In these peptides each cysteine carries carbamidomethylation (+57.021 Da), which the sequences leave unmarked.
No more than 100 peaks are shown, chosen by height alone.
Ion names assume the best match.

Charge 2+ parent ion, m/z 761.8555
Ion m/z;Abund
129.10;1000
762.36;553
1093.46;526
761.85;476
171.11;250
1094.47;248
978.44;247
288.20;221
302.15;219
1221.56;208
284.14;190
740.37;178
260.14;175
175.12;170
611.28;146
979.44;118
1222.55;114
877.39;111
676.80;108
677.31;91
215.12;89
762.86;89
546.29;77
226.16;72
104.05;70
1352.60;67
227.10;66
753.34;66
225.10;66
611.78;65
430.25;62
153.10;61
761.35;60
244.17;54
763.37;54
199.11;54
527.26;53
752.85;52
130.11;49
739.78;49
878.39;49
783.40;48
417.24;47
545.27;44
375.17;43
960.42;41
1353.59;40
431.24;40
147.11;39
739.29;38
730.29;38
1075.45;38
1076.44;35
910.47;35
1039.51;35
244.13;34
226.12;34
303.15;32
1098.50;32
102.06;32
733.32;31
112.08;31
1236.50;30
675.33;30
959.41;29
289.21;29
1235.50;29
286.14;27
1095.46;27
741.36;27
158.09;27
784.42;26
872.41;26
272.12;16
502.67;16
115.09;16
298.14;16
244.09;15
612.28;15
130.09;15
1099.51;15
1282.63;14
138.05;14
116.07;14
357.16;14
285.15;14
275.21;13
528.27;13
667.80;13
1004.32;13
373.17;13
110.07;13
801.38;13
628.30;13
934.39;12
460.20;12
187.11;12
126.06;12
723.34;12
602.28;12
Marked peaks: parent++ M+1 (762.36), y9+ (1093.46), parent++ (761.85), b1+ (171.11), y9+ M+1 (1094.47), y8+ (978.44), y2+ (288.20), b2+ (302.15), y10+ (1221.56), b2-H2O+ (284.14), internal-MK (260.14), y1+ (175.12), y10++ (611.28), y8+ M+1 (979.44), y10+ M+1 (1222.55), y7+ (877.39), y11++ (676.80), y11++ M+1 (677.31), parent++ M+2 (762.86), y4+ (546.29), imm(M) (104.05), y11+ (1352.60), parent-NH3++ (753.34), y10++ M+1 (611.78), b3+ (430.25), b4-H2O+ (527.26), parent-H2O++ (752.85), y7+ M+1 (878.39), y3+ (417.24), b4+ (545.27), internal-MKD (375.17), y8-H2O+ (960.42), y9-H2O+ (1075.45), y9-NH3+ (1076.44), internal-KD (244.13), b2+ M+1 (303.15), imm(E) (102.06), b10+ M+1 (1236.50), y5+ (675.33), b8-H2O+ (959.41), y2+ M+1 (289.21), b10+ (1235.50), y9+ M+2 (1095.46), y1-NH3+ (158.09), y10++ M+2 (612.28), b2-H2O+ M+1 (285.15), b4-H2O+ M+1 (528.27), y11-H2O++ (667.80), y6-NH3++ (373.17), internal-KDTD (460.20), y10-H2O++ (602.28)
Call: (ac)-KMKDTDSEEEIR
Assignment confidence: very high, 99%
Formula: C61H103N17O26S
Calculated monoisotopic mass: 1521.6981 Da
Precursor mass error: -1.1 ppm
Intensity explained: 67%
Order taken from the database: D6-S7

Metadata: The sample material stems from Homo sapiens. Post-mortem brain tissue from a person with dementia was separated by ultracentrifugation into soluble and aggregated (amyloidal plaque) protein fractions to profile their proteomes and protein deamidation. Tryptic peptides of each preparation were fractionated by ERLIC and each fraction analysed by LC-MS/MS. Conditions of this sample: run type: fraction series; material: post-mortem brain tissue; clinical group: dementia; fraction: ERLIC fraction 12. Digested with trypsin. Dissociation method: HCD.